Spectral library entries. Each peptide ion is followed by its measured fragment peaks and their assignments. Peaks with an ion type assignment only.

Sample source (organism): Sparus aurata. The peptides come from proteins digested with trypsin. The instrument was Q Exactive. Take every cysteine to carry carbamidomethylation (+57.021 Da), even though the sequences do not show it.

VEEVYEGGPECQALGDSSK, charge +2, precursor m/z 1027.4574
358.161:1.000 [b3]
1305.572:0.830 [y13]
229.118:0.749 [b2]
201.123:0.389 [a2]
493.225:0.367 [y5]
1191.527:0.314 [y11]
1248.553:0.304 [y12]
1597.686:0.297 [y15]
1434.609:0.283 [y14]
259.092:0.216 [internal-EE]
606.310:0.208 [y6]
965.435:0.206 [y9]
293.112:0.202 [internal-YE]
677.346:0.201 [y7]
429.236:0.186 [a4]
457.230:0.156 [b4]
521.225:0.155 [internal-EEVY]
392.182:0.144 [internal-EVY]
340.151:0.137 [b3-H2O]
263.139:0.133 [internal-VY]
699.317:0.106 [internal-PECQAL]
350.133:0.097 [internal-YEG]
321.176:0.085 [y3]
Assignment confidence: 0.99

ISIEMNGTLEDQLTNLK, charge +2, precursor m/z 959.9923
201.123:1.000 [b2]
1073.580:0.758 [y9]
1345.695:0.731 [y12]
831.456:0.709 [y7]
1231.647:0.679 [y11]
296.196:0.524 [b3-H2O]
475.285:0.516 [y4]
716.427:0.512 [y6]
374.239:0.439 [y3]
588.372:0.428 [y5]
173.128:0.373 [a2]
1476.743:0.362 [y13]
Assignment confidence: 0.99